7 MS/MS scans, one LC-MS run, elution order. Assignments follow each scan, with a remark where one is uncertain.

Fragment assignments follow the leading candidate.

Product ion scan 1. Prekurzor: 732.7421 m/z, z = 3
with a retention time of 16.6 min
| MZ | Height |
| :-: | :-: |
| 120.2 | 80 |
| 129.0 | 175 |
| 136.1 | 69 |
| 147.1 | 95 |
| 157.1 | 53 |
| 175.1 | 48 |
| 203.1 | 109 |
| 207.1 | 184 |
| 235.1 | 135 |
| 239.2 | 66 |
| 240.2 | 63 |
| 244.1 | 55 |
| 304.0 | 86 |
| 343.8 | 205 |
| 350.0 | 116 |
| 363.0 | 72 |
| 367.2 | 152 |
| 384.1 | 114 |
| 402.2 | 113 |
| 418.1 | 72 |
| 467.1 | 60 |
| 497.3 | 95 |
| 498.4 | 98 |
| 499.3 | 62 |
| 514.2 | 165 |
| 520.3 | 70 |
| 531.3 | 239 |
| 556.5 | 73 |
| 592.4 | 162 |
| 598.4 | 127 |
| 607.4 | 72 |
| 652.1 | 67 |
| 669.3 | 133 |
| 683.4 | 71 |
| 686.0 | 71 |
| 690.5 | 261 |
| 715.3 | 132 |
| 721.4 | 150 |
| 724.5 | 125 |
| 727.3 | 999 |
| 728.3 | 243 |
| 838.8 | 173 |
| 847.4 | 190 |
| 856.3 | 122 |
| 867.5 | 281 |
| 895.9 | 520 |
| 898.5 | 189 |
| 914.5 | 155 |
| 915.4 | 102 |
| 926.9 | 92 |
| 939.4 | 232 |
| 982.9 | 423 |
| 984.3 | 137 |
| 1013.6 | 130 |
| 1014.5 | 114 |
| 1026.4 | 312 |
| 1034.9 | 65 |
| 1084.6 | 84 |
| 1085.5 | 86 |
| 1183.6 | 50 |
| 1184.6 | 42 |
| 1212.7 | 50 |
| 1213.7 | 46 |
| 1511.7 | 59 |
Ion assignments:
ion	m/z
y1	147.1
y5	556.5
y9	1013.6
y18++	1034.9
b6++	343.8
b9	1084.6
b10	1183.6
b10++	592.4
b13	1511.7
y1-H2O	129.0
y18-NH3++	1026.4
b6-NH3	669.3
y9-H2O++ or y13-H2O+++	498.4
y12-H2O++ or y18+++	690.5
y15++ or b15++	856.3
b10 isotope	1184.6
What it could be:
1. KDLESLIQ(deam)RVSQLEAQLPK 70%
2. KDLESLIQR(cit)VSQLEAQLPK 15%
Same sequence; the site is what is uncertain.
Observed mass: 2195.204 Da

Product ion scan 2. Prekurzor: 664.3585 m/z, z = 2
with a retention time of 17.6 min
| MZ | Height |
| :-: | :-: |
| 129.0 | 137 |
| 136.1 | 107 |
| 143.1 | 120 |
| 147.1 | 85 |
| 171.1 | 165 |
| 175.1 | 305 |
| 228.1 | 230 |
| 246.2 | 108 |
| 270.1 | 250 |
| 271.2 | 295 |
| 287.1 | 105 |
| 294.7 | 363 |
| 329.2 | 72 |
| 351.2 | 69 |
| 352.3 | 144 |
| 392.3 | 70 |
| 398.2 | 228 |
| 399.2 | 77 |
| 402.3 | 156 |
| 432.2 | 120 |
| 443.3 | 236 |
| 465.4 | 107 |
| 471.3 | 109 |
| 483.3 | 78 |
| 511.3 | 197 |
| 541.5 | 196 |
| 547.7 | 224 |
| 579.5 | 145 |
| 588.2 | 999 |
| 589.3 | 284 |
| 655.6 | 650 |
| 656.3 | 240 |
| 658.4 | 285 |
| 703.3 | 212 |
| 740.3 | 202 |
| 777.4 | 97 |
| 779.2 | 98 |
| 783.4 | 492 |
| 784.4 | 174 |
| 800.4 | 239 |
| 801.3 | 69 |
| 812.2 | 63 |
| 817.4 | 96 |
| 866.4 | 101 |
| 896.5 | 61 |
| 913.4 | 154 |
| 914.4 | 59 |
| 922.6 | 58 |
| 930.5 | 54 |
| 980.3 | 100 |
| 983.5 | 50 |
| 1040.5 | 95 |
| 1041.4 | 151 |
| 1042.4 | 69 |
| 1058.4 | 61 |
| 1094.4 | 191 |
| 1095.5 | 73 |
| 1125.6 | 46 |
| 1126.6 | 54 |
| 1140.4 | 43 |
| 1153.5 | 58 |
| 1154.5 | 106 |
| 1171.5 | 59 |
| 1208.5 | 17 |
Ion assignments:
ion	m/z
y1	175.1
y2	246.2
y3	402.3
y5	588.2
y6	703.3
y6++	352.3
y7	817.4
y8	930.5
y9	1058.4
y10++	579.5
b2	171.1
b3	270.1
b4	398.2
b5	511.3
b7	740.3
b11	1153.5
y2-H2O	228.1
y8-NH3	913.4
y9-H2O	1040.5
y10-NH3	1140.4
a2	143.1
a5	483.3
p-H2O++	655.6
b4 isotope	399.2
y5 isotope	589.3
y8-NH3 isotope	914.4
What it could be:
1. GLVQINN(deam)GERAR 99%
Intensity explained: 50%
Bond coverage: 9 of 11
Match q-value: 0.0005
Observed mass: 1326.702 Da

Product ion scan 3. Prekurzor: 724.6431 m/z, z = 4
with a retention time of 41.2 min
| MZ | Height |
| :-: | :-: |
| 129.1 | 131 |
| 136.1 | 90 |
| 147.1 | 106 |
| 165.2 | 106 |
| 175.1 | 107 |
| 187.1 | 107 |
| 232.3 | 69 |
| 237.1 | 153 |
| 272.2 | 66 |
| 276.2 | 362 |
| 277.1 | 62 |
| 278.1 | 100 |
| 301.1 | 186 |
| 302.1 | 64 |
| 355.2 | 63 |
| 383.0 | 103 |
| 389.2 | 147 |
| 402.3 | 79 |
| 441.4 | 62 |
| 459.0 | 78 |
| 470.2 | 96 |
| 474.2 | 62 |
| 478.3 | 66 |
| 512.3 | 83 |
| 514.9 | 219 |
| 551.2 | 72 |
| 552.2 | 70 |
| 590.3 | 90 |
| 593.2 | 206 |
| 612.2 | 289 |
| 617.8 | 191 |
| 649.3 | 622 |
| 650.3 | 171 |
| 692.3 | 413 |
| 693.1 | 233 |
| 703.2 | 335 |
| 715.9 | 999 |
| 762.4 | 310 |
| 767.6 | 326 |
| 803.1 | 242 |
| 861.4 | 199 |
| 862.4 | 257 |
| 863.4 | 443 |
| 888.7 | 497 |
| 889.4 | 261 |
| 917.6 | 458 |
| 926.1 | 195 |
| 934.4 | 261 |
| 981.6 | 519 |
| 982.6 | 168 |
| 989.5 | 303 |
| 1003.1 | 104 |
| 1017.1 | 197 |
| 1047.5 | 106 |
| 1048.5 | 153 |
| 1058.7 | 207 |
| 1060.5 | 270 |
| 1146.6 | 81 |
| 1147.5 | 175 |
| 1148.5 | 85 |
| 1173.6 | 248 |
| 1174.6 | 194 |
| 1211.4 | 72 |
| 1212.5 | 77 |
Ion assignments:
ion	m/z
y1	147.1
y2	278.1
y4	478.3
y6	649.3
y7	762.4
y8	863.4
y9	934.4
b9++	514.9
b14++	767.6
b15++	803.1
b17++	888.7
b17+++	593.2
b18++	917.6
b19++	981.6
b20++	1017.1
y1-H2O	129.1
b21-H2O++	1058.7
a2	175.1
a5	474.2
b18+++ or b11++	612.2
y6 isotope	650.3
What it could be:
1. TTIVSVRRN(deam)GHVVIAGDGQATLGNTVMK 80%
Observed mass: 2894.543 Da

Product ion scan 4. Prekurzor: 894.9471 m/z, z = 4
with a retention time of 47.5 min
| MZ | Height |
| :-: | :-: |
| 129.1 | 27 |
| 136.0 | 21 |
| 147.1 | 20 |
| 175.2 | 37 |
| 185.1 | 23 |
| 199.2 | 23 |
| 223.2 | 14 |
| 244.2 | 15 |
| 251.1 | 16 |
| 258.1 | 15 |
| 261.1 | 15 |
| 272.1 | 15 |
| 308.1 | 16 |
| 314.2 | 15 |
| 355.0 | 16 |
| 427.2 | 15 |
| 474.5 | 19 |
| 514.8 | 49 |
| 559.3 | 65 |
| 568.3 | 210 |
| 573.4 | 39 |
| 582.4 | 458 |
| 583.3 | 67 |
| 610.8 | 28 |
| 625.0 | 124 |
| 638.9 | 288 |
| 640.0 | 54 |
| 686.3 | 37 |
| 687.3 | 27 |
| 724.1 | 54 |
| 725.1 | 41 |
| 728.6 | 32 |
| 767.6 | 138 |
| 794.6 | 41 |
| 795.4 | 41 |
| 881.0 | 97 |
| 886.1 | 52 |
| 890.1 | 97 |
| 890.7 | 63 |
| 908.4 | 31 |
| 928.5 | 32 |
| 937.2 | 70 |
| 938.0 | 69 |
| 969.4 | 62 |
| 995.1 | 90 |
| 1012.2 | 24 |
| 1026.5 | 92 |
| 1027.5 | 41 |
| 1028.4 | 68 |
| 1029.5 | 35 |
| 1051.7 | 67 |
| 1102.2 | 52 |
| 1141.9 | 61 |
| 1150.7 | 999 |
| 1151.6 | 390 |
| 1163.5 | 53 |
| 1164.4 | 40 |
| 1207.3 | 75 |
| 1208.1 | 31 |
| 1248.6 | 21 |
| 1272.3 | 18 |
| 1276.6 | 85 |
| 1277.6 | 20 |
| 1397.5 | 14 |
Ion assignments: none made
What it could be: no reliable match
Observed mass: 3575.759 Da

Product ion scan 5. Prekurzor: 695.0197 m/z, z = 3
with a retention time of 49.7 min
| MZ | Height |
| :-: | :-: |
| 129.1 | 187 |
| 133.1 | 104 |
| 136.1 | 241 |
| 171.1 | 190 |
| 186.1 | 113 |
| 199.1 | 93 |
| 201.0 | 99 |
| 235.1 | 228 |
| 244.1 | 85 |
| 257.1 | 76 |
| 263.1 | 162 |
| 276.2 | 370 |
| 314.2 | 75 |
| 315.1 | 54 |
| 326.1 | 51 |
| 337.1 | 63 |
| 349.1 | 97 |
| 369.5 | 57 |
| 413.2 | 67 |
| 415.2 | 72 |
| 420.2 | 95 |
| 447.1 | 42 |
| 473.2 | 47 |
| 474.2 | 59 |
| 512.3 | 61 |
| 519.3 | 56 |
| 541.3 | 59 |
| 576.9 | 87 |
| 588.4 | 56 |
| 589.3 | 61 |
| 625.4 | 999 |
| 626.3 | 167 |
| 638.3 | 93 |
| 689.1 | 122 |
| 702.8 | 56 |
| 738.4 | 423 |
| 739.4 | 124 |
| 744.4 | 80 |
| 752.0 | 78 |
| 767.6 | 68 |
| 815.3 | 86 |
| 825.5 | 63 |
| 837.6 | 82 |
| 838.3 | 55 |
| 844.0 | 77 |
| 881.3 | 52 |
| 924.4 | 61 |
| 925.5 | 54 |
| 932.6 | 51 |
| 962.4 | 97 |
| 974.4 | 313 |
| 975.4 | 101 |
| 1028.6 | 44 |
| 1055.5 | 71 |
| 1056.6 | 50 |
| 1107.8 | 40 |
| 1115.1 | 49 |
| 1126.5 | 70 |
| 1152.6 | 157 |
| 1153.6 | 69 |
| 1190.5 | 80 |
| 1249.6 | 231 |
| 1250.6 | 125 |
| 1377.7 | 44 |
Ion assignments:
ion	m/z
y2	276.2
y6	738.4
y8	924.4
y9	1055.5
y10	1152.6
y10++	576.9
y11	1249.6
y11++	625.4
y13	1377.7
b2	263.1
b5	519.3
b6-NH3	589.3
b8-H2O	744.4
a2	235.1
a4	420.2
y7 or b17-H2O++	837.6
Imm-Y	136.1
y6 isotope	739.4
y9 isotope	1056.6
y10 isotope	1153.6
y11 isotope	1250.6
What it could be:
1. VYGQASVGAPPMSVPHIDTR picked at isotope +1 99%
Intensity explained: 51%
Bond coverage: 9 of 19
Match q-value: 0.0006
Observed mass: 2082.037 Da (M+1 peak)

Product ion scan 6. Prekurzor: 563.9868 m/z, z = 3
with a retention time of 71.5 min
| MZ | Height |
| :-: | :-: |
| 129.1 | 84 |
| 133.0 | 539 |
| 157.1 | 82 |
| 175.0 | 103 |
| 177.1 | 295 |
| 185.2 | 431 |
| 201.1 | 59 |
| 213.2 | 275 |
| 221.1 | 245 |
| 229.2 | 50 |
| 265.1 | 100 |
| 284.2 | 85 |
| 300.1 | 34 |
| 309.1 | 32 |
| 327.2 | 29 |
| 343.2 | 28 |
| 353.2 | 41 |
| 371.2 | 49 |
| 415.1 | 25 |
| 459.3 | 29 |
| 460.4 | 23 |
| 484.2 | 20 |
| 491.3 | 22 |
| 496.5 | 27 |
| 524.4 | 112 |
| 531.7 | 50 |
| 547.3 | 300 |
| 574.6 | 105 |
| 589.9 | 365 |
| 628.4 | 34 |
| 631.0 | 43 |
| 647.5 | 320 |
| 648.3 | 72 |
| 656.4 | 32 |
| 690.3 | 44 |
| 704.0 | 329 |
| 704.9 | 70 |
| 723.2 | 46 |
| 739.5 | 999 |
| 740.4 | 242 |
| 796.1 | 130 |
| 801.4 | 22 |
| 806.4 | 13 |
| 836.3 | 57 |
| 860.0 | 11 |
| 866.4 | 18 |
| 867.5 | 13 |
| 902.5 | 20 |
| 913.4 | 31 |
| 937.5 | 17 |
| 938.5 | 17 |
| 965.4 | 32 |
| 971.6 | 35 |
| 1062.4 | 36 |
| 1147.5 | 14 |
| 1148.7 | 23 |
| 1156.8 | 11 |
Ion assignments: none made
What it could be: unassigned
Observed mass: 1688.939 Da

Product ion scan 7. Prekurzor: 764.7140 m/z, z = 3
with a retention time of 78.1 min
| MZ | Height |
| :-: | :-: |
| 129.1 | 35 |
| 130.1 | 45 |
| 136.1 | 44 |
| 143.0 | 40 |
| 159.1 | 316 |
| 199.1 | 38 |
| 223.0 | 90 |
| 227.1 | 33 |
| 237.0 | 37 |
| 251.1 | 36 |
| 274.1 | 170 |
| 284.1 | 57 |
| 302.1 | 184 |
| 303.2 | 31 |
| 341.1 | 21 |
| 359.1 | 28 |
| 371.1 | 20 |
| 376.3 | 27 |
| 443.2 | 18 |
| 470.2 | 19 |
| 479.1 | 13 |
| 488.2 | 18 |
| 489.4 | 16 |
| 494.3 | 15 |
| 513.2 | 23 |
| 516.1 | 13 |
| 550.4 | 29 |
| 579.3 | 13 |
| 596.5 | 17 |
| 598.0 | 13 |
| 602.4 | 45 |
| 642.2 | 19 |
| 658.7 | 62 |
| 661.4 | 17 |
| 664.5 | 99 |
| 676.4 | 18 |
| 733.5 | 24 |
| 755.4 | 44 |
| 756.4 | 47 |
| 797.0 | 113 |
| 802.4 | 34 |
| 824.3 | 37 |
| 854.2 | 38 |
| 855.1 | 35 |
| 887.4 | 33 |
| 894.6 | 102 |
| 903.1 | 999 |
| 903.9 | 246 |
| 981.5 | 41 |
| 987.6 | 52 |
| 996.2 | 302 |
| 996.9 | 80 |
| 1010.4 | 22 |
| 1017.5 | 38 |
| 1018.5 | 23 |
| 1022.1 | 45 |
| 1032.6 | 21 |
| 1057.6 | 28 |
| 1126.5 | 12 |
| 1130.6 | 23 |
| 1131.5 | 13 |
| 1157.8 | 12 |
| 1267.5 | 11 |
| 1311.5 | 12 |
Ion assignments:
ion	m/z
y3	376.3
y4	513.2
y6	755.4
y8	981.5
y13++	797.0
y15++	903.1
y15+++	602.4
y16++	996.2
y16+++	664.5
b2	302.1
b3	488.2
b2-H2O	284.1
a2	274.1
Imm-W	159.1
What it could be:
1. DWWPN(deam)QLRVDLLNQHSNR 75%
2. DWWPNQ(deam)LRVDLLNQHSNR 10%
Same sequence; the site is what is uncertain.
Observed mass: 2291.120 Da

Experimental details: Cleavage enzyme: trypsin. Instrument = Orbitrap Fusion; fragmentation = HCD. The fragment scans are low resolution (about ±0.5 m/z).